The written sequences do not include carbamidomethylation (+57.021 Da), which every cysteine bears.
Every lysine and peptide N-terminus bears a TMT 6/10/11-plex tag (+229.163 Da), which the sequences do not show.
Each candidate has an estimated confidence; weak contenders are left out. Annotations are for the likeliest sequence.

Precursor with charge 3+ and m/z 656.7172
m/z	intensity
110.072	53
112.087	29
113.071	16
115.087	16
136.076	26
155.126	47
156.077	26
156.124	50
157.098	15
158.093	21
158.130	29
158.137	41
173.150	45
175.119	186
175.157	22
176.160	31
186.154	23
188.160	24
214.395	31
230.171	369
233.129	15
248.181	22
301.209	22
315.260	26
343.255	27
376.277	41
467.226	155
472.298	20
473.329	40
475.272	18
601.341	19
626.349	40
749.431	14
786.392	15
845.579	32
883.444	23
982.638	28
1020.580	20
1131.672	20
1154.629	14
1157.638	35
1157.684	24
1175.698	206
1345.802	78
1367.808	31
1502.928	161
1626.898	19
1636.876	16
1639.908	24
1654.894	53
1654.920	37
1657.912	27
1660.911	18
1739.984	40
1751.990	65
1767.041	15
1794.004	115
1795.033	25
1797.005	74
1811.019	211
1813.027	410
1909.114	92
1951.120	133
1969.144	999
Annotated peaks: 175.119 = y1 +R | 467.226 = y3 +YE | 1367.808 = y7 | 343.255 = b1 +L | 472.298 = b2 +E | 601.341 = b3 +E | 158.093 = y1-NH3 | 315.260 = a1 | 112.087 = R-NH3 immonium | 136.076 = Y immonium | 230.171 = intact tag
Hits:
  LEEAKKDYER - highly likely
Modified residues: only the fixed ones
Chemical formula: C79[13C]12H149N18[15N]3O26
Calculated monoisotopic mass: 1967.1296 Da
Share of listed intensity explained: 20%
Bonds covered: 5 of 9
Taxon: Homo sapiens
Stretches of unproven order: A4-D7, Y8-E9

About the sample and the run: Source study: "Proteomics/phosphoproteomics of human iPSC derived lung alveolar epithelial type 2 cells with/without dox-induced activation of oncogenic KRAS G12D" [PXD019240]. Species: Homo sapiens. Recorded for this sample: strain: iPSC line with NKX2-1 GFP and SFTPC tdTomato reporters; material: iPSC-derived alveolar epithelial type 2 cells; genotype: doxycycline-inducible KRAS G12D in AAVS1; extract: whole proteome; tmt mix: doxycycline vs vehicle. The sample was digested using trypsin. The experiment used Q Exactive HF-X as its mass spectrometer. Where isotope peaks gave a fragment's charge, it was converted to its singly charged m/z.